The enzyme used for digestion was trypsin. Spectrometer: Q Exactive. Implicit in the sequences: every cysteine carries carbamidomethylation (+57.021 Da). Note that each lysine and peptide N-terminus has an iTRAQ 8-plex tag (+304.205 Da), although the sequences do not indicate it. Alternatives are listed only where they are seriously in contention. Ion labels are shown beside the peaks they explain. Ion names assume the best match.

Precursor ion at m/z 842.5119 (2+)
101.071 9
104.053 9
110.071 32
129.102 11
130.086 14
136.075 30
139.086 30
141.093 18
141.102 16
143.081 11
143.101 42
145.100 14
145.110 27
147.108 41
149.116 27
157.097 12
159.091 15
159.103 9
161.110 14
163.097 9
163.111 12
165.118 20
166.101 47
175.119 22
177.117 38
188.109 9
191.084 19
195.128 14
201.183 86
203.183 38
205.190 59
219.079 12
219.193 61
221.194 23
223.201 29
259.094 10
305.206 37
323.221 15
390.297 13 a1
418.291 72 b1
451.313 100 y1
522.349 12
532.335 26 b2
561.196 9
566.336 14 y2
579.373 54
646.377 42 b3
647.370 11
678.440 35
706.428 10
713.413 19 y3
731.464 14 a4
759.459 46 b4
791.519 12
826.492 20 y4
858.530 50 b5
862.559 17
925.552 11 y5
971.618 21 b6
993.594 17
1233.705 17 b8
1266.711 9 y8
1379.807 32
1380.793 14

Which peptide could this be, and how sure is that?
1) LNNLVLFDK [0.99]

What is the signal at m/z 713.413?
At m/z 713.413 the ion is y3, which denotes the last 3 residues (FDK), charge 1+.

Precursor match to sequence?
The calculated value is m/z 842.5163, and the resulting error is -5.2 ppm.

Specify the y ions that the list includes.
y1, y2, y3, y4, y5 and y8.